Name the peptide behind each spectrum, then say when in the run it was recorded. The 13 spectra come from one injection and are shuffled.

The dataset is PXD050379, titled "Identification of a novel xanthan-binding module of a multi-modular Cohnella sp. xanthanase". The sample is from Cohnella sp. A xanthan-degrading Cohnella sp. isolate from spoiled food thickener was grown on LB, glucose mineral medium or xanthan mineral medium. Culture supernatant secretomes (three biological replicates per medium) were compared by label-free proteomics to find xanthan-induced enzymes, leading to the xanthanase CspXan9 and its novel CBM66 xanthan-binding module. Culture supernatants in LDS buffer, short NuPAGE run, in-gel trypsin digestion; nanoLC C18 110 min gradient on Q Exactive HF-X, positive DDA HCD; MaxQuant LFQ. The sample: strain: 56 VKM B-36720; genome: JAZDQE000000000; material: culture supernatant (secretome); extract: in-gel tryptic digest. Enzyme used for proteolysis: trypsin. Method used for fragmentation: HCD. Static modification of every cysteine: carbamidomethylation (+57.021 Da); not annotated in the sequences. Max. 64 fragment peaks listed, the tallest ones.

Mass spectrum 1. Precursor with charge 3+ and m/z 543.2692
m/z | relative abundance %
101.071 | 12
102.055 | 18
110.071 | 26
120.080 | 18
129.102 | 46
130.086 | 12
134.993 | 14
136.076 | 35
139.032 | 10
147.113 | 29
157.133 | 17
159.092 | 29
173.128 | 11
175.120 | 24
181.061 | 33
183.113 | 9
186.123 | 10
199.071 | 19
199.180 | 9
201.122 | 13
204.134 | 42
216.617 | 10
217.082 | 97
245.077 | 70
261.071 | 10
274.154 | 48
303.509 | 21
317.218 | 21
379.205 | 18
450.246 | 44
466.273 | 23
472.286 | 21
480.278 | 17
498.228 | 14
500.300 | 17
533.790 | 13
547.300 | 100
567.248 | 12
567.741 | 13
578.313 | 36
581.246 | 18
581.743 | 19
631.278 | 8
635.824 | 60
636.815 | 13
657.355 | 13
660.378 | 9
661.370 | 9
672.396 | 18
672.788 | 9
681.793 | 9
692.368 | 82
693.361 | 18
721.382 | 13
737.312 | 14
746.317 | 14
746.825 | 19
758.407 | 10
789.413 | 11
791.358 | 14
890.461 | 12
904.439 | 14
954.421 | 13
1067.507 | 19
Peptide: DELDGRYDAIYIGK
How sure: secure
Peaks accounted for: 217.082 -> a2, 692.368 -> y12²⁺, 245.077 -> b2, 635.824 -> y11²⁺, 129.102 -> y1-H2O, 204.134 -> y2, 578.313 -> y10²⁺, 136.076 -> Imm-Y, 147.113 -> y1, 317.218 -> y3, 102.055 -> Imm-E, 480.278 -> y4, 130.086 -> y1-NH3, 186.123 -> y2-H2O
Recorded at 46.6 min

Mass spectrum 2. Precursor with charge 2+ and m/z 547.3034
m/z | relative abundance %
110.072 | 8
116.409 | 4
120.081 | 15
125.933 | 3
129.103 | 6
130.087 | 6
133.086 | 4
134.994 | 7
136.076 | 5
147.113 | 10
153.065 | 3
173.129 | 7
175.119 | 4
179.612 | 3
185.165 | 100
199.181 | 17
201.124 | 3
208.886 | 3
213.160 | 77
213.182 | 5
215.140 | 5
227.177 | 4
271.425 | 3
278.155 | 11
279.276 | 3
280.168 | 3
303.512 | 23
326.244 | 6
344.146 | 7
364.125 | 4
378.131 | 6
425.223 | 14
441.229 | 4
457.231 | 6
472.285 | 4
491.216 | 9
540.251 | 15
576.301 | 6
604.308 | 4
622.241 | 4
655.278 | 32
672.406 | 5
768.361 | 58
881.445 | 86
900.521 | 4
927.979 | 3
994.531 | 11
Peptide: VLIIDDFMK
How sure: secure
Peaks accounted for: 185.165 -> a2, 881.445 -> y7, 213.160 -> b2, 768.361 -> y6, 655.278 -> y5, 199.181 -> int LI-CO, 540.251 -> y4, 120.081 -> Imm-F, 425.223 -> y3, 278.155 -> y2, 994.531 -> y8, 147.113 -> y1, 491.216 -> int IDDF, 344.146 -> int IDD, 457.231 -> int IIDD, 378.131 -> int DDF, 326.244 -> b3, 129.103 -> y1-H2O, 130.087 -> y1-NH3, 441.229 -> y7²⁺, 227.177 -> int LI
Recorded at 58.8 min

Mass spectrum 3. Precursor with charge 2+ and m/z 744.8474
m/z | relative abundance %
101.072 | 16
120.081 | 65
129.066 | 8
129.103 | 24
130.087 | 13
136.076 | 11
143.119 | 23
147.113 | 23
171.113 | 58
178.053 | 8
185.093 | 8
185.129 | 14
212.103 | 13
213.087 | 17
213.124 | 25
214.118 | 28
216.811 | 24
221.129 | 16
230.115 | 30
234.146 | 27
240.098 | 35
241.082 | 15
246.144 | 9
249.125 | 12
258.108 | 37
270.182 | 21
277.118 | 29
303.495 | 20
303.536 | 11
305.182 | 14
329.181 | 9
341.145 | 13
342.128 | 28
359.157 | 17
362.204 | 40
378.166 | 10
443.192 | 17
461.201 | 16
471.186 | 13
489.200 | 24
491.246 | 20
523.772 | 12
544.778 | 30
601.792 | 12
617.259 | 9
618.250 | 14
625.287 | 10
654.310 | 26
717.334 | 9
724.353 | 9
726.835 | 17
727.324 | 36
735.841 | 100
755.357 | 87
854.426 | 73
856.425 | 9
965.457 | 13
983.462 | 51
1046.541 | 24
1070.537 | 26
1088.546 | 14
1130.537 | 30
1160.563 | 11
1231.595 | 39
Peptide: QETFEVTYEGASK
How sure: secure
Peaks accounted for: 735.841 -> precursor-H2O²⁺, 755.357 -> y7, 854.426 -> y8, 120.081 -> Imm-F, 983.462 -> y9, 362.204 -> y4, 1231.595 -> y11, 258.108 -> b2, 240.098 -> b2-H2O, 1130.537 -> y10, 230.115 -> a2, 277.118 -> int FE, 342.128 -> b3-NH3, 234.146 -> y2, 654.310 -> y6, 129.103 -> y1-H2O, 489.200 -> b4-NH3, 147.113 -> y1, 491.246 -> y5, 359.157 -> b3, 221.129 -> int TF-CO, 101.072 -> a1, 241.082 -> b2-NH3, 305.182 -> y3, 965.457 -> y9-H2O, 130.087 -> y1-NH3, 341.145 -> b3-H2O, 249.125 -> int TF, 136.076 -> Imm-Y, 378.166 -> int ETF, 617.259 -> b5-H2O, 129.066 -> int GA
Recorded at 41.5 min

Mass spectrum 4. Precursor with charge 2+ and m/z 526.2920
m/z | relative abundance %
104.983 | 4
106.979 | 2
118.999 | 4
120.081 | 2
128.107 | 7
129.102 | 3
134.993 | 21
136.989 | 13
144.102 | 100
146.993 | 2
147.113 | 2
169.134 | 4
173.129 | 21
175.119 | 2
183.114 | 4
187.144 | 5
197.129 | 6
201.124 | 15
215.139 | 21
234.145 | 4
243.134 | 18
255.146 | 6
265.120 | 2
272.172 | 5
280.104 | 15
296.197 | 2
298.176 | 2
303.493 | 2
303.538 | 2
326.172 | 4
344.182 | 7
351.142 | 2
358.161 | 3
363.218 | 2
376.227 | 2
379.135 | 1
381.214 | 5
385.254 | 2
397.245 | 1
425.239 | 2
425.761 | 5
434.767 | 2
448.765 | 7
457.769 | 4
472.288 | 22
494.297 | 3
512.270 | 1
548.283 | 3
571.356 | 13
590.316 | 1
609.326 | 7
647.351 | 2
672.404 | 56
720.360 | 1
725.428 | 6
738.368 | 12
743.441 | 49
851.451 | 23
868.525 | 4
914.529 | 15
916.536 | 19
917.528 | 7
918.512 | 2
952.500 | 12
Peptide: VTLEDLFSK
How sure: probable
Peaks accounted for: 851.451 -> y7, 173.129 -> a2, 201.124 -> b2, 738.368 -> y6, 952.500 -> y8, 609.326 -> y5, 381.214 -> y3, 234.145 -> y2, 183.114 -> b2-H2O, 494.297 -> y4, 129.102 -> y1-H2O, 425.239 -> b4-H2O, 147.113 -> y1, 296.197 -> b3-H2O, 120.081 -> Imm-F, 720.360 -> y6-H2O
Recorded at 57.4 min

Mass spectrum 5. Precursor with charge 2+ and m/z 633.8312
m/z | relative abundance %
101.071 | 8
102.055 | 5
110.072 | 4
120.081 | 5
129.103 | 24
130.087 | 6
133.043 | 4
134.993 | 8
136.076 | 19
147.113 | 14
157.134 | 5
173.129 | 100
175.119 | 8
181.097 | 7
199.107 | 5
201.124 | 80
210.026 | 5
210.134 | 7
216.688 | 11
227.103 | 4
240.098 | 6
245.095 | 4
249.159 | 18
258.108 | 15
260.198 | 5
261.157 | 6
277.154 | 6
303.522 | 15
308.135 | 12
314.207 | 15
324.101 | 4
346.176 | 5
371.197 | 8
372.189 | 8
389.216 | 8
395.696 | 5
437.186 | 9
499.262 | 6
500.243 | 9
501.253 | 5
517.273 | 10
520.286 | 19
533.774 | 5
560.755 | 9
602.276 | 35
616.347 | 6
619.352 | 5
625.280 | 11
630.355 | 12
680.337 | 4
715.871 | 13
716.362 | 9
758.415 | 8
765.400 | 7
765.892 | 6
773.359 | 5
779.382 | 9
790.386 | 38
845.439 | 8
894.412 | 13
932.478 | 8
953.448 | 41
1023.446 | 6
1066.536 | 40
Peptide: TVLYCIQQNK
How sure: secure
Peaks accounted for: 173.129 -> a2, 201.124 -> b2, 953.448 -> y7, 1066.536 -> y8, 790.386 -> y6, 129.103 -> y1-H2O, 136.076 -> Imm-Y, 249.159 -> int LY-CO, 314.207 -> b3, 147.113 -> y1, 630.355 -> y5, 517.273 -> y4, 437.186 -> int LYC, 500.243 -> y4-NH3, 101.071 -> Imm-Q, 372.189 -> y3-NH3, 389.216 -> y3, 130.087 -> y1-NH3, 277.154 -> int LY, 261.157 -> y2, 499.262 -> y4-H2O, 395.696 -> y6²⁺, 533.774 -> y8²⁺, 773.359 -> y6-NH3, 324.101 -> int YC, 133.043 -> Imm-C(cam)
Recorded at 40.3 min

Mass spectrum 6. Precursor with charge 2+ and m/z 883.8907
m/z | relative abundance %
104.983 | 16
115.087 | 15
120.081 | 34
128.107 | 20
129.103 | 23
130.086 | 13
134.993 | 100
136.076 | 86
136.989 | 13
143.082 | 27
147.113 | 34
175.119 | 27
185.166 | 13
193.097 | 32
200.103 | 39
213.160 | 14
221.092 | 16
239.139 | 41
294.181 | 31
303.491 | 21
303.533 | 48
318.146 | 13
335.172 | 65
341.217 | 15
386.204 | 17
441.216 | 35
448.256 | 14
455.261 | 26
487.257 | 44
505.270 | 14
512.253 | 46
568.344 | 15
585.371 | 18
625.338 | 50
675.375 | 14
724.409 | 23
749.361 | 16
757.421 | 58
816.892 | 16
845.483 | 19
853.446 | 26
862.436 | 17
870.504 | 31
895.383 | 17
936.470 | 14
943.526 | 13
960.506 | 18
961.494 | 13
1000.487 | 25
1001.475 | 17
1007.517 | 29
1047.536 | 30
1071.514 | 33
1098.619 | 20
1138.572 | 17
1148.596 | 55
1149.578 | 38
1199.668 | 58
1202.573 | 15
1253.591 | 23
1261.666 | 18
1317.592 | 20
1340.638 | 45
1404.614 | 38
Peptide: AAGYSDMAM[Oxidation]EVLAM[Oxidation]FK
How sure: secure
Peaks accounted for: 136.076 -> Imm-Y, 625.338 -> y5, 512.253 -> y4, 200.103 -> b3, 1404.614 -> y12, 441.216 -> y3, 120.081 -> Imm-F, 147.113 -> y1, 1071.514 -> y9, 294.181 -> y2, 1007.517 -> y9-CH4SO, 143.082 -> b2, 853.446 -> y7, 1000.487 -> y8, 724.409 -> y6, 1253.591 -> y11-CH4SO, 129.103 -> y1-H2O, 1317.592 -> y11, 1202.573 -> y10, 115.087 -> a2, 448.256 -> y4-CH4SO, 130.086 -> y1-NH3
Probable co-eluting peptide: IVQNITDLIGDTPLVR, charge 2, m/z 884.01; its peaks: 175.119 -> y1, 213.160 -> b2, 341.217 -> b3, 455.261 -> b4, 568.344 -> b5, 585.371 -> y5, 757.421 -> y7, 870.504 -> y8, 1098.619 -> y10, 1199.668 -> y11
Recorded at 61.1 min

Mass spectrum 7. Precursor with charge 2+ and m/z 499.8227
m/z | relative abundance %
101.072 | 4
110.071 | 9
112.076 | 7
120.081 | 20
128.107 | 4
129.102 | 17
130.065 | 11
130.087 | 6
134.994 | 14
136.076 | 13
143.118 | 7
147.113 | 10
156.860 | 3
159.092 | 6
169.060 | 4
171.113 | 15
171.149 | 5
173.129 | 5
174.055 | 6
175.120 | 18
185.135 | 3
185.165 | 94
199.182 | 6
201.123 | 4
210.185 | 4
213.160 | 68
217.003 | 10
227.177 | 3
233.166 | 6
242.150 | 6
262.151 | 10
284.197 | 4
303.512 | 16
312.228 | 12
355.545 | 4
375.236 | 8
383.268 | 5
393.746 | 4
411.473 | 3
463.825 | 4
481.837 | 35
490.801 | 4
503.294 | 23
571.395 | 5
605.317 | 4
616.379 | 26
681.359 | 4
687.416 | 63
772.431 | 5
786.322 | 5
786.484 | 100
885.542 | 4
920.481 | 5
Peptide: LVVALQLSR
How sure: secure
Peaks accounted for: 786.484 -> y7, 185.165 -> a2, 213.160 -> b2, 687.416 -> y6, 616.379 -> y5, 503.294 -> y4, 175.120 -> y1, 171.113 -> int VA, 312.228 -> b3, 262.151 -> y2, 375.236 -> y3, 143.118 -> int VA-CO, 242.150 -> int LQ, 173.129 -> int LS-CO, 383.268 -> b4, 101.072 -> Imm-Q, 284.197 -> int VAL, 393.746 -> y7²⁺, 201.123 -> int LS
Recorded at 50.7 min

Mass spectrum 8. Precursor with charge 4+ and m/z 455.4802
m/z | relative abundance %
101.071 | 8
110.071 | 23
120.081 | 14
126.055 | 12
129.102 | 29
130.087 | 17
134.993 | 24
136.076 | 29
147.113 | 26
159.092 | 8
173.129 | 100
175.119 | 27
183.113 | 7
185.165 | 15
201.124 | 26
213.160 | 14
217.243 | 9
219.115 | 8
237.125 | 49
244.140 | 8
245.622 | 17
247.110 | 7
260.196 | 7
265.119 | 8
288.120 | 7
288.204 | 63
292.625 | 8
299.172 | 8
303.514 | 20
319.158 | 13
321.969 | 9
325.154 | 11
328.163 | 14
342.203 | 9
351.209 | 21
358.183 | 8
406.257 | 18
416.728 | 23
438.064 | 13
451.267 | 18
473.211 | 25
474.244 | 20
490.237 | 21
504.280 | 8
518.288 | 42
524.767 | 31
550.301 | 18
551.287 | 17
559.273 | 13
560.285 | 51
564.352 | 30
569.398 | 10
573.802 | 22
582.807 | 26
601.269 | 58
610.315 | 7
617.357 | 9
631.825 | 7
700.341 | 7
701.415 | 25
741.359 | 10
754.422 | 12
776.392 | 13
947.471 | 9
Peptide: SRNDQVATDMHLYLR
How sure: secure
Peaks accounted for: 288.204 -> y2, 601.269 -> b5, 560.285 -> y9²⁺, 524.767 -> y8²⁺, 564.352 -> y4, 136.076 -> Imm-Y, 175.119 -> y1, 473.211 -> b4, 701.415 -> y5, 110.071 -> Imm-H, 416.728 -> y6²⁺, 351.209 -> y5²⁺, 474.244 -> y7²⁺, 451.267 -> y3, 947.471 -> y7, 299.172 -> int QVA, 101.071 -> Imm-Q, 244.140 -> b2, 358.183 -> b3, 292.625 -> b5-NH3²⁺, 288.120 -> int ATD, 700.341 -> b6
Recorded at 44.5 min

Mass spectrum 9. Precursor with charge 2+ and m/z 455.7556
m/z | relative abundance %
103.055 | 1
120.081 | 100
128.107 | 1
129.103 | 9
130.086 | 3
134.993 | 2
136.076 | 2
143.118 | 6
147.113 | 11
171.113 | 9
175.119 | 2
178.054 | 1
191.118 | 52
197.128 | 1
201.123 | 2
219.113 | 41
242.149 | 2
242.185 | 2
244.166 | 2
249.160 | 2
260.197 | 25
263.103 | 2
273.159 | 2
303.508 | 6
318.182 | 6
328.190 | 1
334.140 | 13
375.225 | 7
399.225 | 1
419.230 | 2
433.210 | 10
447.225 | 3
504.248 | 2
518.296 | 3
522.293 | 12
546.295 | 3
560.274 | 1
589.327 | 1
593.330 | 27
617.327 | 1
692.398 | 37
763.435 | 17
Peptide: FAVAFDIK
How sure: secure
Peaks accounted for: 120.081 -> Imm-F, 191.118 -> a2, 219.113 -> b2, 692.398 -> y6, 593.330 -> y5, 260.197 -> y2, 763.435 -> y7, 334.140 -> int AFD, 522.293 -> y4, 147.113 -> y1, 433.210 -> int VAFD, 129.103 -> y1-H2O, 171.113 -> int AV, 375.225 -> y3, 318.182 -> b3, 143.118 -> int AV-CO, 130.086 -> y1-NH3, 447.225 -> int AFDI, 263.103 -> int FD, 242.185 -> y2-H2O, 242.149 -> int AVA
Recorded at 52.9 min

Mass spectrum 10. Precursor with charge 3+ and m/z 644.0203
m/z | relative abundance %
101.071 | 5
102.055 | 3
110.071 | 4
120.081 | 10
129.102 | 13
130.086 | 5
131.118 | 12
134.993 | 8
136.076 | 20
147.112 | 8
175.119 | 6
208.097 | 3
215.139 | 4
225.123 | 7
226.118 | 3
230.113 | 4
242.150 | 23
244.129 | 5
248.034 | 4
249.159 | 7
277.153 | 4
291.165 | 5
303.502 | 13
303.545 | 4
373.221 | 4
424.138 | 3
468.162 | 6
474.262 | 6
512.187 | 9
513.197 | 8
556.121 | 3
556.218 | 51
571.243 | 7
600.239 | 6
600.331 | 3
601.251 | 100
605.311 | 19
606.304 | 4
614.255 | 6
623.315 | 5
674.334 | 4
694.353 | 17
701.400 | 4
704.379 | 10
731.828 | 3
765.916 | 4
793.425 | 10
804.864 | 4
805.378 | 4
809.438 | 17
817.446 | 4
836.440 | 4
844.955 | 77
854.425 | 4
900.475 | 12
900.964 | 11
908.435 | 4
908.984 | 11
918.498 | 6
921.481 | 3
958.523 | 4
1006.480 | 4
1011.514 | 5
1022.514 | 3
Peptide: IQASEDRIVTLVMTPTR
How sure: secure
Peaks accounted for: 844.955 -> y15²⁺, 242.150 -> b2, 605.311 -> y5, 809.438 -> y14²⁺, 900.475 -> y16-NH3²⁺, 908.984 -> y16²⁺, 704.379 -> y6, 225.123 -> b2-NH3, 918.498 -> y8, 474.262 -> y4, 175.119 -> y1, 101.071 -> Imm-Q, 373.221 -> y3, 765.916 -> y13²⁺, 701.400 -> y12²⁺, 817.446 -> y7, 836.440 -> y15-NH3²⁺, 102.055 -> Imm-E
Recorded at 52.0 min

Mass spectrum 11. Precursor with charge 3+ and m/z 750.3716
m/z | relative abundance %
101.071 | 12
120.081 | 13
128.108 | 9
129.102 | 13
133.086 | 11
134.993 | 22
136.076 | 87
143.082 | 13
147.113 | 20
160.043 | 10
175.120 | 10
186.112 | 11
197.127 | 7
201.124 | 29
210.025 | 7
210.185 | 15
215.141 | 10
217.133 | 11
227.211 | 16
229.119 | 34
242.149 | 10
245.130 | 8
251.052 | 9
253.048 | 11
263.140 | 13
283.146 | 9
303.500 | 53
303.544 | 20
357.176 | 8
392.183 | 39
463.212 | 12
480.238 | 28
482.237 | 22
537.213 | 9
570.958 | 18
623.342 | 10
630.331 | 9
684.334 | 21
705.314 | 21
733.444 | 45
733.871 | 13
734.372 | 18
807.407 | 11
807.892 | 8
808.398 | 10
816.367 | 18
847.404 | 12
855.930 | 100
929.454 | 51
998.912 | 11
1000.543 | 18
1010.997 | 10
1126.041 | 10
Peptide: DLYFPFVGQLNHIGGQQCR
How sure: secure
Peaks accounted for: 855.930 -> y15²⁺, 136.076 -> Imm-Y, 392.183 -> b3, 229.119 -> b2, 201.124 -> a2, 684.334 -> y12²⁺, 705.314 -> y6, 734.372 -> y13²⁺ iso1, 733.871 -> y13²⁺, 120.081 -> Imm-F, 101.071 -> Imm-Q, 463.212 -> y3, 807.407 -> y14²⁺, 217.133 -> int FP-CO, 1010.997 -> y17²⁺, 242.149 -> int QL, 175.120 -> y1, 245.130 -> int FP
Recorded at 60.3 min

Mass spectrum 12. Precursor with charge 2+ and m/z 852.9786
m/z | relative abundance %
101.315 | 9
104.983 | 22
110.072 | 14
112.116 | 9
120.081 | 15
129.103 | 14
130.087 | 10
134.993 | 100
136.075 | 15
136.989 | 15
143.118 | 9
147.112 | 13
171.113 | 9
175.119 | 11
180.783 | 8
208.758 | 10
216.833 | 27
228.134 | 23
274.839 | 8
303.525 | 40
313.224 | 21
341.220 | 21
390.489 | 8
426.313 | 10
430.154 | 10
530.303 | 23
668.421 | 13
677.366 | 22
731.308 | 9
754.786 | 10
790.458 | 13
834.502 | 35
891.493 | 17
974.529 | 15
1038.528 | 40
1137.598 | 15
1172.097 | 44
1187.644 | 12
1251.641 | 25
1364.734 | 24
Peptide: GLGILNVM[Oxidation]TLFGAGAVR
How sure: secure
Peaks accounted for: 1038.528 -> y10, 1251.641 -> y12, 1364.734 -> y13, 530.303 -> y6, 228.134 -> b3, 677.366 -> y7, 313.224 -> a4, 341.220 -> b4, 891.493 -> y9, 1137.598 -> y11, 120.081 -> Imm-F, 790.458 -> y8, 1187.644 -> y12-CH4SO, 175.119 -> y1, 143.118 -> a2, 171.113 -> b2
Recorded at 64.9 min

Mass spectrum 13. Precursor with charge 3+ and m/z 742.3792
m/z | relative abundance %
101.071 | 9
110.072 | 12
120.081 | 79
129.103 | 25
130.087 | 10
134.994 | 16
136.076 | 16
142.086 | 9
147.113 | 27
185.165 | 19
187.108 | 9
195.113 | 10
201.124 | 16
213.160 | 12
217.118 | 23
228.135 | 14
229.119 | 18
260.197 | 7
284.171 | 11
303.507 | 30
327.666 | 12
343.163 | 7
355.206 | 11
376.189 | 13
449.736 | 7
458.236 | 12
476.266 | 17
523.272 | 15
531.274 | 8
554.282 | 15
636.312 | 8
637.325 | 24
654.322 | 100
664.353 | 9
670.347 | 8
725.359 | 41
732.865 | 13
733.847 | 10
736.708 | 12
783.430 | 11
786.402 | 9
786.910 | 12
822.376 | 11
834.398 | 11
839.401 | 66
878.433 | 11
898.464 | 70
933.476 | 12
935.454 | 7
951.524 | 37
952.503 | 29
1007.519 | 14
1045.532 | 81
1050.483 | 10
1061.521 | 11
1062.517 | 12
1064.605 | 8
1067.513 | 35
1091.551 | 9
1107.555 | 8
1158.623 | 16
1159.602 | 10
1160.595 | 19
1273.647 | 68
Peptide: LVARDDIDFIDINAPSDAHK
How sure: secure
Peaks accounted for: 654.322 -> y6, 1045.532 -> b9, 120.081 -> Imm-F, 898.464 -> b8, 1273.647 -> b11, 839.401 -> y8, 725.359 -> y7, 1067.513 -> y10, 147.113 -> y1, 129.103 -> y1-H2O, 637.325 -> b11²⁺, 185.165 -> a2, 229.119 -> int DI, 201.124 -> int DI-CO, 1158.623 -> b10, 523.272 -> b9²⁺, 228.135 -> int IN, 376.189 -> int IDF, 110.072 -> Imm-H, 736.708 -> precursor-NH3³⁺, 786.910 -> b14²⁺ iso1, 327.666 -> y6²⁺, 213.160 -> b2, 355.206 -> y3, 783.430 -> b7, 284.171 -> y2, 822.376 -> y8-NH3, 130.087 -> y1-NH3, 1050.483 -> y10-NH3, 786.402 -> b14²⁺, 670.347 -> b6, 636.312 -> y6-H2O, 449.736 -> b8²⁺, 343.163 -> int DIN, 935.454 -> y9-NH3
Recorded at 49.4 min